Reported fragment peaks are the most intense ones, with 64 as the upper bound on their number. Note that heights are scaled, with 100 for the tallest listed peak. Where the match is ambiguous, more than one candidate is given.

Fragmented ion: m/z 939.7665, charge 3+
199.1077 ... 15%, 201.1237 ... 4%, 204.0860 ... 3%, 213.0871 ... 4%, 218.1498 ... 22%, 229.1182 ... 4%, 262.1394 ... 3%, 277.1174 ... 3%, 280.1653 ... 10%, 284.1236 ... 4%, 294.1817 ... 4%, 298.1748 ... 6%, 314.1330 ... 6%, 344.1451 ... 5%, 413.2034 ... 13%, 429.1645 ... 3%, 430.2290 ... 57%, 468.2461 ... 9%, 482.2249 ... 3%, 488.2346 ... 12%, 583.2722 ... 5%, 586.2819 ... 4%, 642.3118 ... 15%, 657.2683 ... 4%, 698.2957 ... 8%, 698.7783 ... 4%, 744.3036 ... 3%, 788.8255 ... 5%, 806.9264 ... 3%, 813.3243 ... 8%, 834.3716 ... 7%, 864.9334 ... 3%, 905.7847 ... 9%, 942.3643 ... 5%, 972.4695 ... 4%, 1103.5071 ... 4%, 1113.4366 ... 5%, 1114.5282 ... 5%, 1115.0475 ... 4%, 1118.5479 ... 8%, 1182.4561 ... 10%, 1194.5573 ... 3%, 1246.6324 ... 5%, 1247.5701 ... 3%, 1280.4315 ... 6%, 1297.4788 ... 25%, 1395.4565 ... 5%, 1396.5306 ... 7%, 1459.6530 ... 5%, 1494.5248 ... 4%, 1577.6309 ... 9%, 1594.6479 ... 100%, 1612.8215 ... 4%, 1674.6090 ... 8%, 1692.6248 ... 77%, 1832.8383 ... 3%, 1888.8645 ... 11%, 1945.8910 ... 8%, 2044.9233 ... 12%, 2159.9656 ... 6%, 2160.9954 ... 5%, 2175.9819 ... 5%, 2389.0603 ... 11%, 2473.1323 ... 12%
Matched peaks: a_2+ (201.1237); y_2+ (218.1498); b_2+ (229.1182); internal PDA (284.1236); internal DPT (314.1330); b_3+ (344.1451); y_4-NH3+ (413.2034); internal DDPT (429.1645); y_4+ (430.2290); y_6+ (642.3118); b_6+ (657.2683); b_7+ (744.3036); y_10+ (1118.5479); y_11+ (1246.6324); y_16+ (1945.8910); b_18+ (2175.9819)
Putative peptide: IDDPTDSKPEDWD(cam)KPEHIPDPDAK
Confidence in the match: very low
Could also be: IDDPTDSKPED(cam)WDKPEHIPDPDAK (very low); IDDPTDSK(cam)PEDWDKPEHIPDPDAK (very low); IDDPTDSKPE(cam)DWDKPEHIPDPDAK (very low)

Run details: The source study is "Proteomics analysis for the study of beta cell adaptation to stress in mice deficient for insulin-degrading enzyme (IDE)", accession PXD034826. Organism of origin: Mus musculus. Sample conditions: strain: NOD; material: pancreatic islets. The digestion used trypsin. The measurements were made on timsTOF. Charge deconvolution was applied to those fragments whose charge was readable.